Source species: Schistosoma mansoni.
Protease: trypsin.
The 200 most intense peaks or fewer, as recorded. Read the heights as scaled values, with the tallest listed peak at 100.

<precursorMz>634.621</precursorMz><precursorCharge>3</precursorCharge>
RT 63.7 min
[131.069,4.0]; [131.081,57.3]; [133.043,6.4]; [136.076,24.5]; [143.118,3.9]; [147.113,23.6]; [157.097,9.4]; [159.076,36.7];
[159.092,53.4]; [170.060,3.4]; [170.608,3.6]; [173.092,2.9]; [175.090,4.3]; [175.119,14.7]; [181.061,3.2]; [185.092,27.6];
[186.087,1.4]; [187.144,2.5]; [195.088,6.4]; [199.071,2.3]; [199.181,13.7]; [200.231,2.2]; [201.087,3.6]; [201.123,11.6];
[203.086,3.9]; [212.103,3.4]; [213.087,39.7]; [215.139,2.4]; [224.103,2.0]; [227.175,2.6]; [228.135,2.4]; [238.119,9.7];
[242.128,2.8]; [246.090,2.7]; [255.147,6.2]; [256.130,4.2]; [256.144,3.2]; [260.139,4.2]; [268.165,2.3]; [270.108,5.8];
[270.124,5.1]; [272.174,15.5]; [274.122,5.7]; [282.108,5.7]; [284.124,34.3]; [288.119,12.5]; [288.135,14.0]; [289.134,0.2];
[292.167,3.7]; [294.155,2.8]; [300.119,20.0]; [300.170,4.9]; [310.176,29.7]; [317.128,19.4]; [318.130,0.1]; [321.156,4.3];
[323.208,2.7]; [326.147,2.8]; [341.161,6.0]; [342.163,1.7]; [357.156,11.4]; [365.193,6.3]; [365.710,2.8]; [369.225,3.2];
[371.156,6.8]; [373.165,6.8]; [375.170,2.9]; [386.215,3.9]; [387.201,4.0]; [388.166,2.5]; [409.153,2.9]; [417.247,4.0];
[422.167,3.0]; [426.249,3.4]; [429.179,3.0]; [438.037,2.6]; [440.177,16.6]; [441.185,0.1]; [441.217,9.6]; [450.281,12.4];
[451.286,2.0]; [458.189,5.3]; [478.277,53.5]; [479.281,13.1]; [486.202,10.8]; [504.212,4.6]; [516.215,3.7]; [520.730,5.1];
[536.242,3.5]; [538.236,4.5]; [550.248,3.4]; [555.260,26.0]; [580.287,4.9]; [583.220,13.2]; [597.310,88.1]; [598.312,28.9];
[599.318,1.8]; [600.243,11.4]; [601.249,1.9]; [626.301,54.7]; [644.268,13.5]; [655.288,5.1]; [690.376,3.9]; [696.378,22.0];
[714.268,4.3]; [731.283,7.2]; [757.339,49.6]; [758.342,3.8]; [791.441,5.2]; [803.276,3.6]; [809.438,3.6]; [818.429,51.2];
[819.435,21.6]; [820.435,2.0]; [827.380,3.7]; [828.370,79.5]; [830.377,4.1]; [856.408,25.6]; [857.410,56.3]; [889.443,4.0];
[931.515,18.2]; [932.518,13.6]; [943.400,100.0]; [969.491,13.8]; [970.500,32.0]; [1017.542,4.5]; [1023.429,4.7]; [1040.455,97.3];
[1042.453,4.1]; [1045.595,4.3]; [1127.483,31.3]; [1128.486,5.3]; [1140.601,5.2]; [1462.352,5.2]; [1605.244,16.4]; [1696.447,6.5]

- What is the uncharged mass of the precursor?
  The neutral mass is 1900.841 Da, from (m/z − 1.00728) × 3.

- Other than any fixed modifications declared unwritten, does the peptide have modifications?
  No.

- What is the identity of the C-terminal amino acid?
  K, lysine.

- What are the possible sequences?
  1) SAESTWLSPDAMANMYK (prob. 0.99)

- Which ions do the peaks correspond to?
  a2 131.081
imm. Y 136.076
y1 147.113
SP-CO internal 157.097
b2 159.076
imm. W 159.092
AE-CO internal 173.092
AM-CO internal 175.090
SP internal 185.092
AN internal 186.087
AE internal 201.087
LS internal 201.123
AM internal 203.086
PD internal 213.087
NM internal 246.090
TW-CO internal 260.139
b3-H2O 270.108
TW-H2O internal 270.124
WL-CO internal 272.174
AMA internal 274.122
SPD-H2O internal 282.108
PDA internal 284.124
b3 288.119
TW internal 288.135
y2-H2O 292.167
SPD internal 300.119
WL internal 300.170
y2 310.176
MAN internal 317.128
EST internal 318.130
SPDA internal 371.156
WLS internal 387.201
AMAN internal 388.166
NMY internal 409.153
y3 441.217
b5-H2O 458.189
PDAMA internal 486.202
ESTW internal 504.212
y9++ 520.730
y4-NH3 538.236
y4 555.260
PDAMAN internal 600.243
PDAMAN internal M+1 601.249
y5 626.301
b6-H2O 644.268
y6 757.339
y6 M+1 758.342
y7 828.370
y8 943.400
y9-NH3 1023.429
y9 1040.455
y10 1127.483
y10 M+1 1128.486

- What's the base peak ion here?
  The peak at m/z 943.400 is the ion y8, which here means the last 8 residues (DAMANMYK), charge 1+.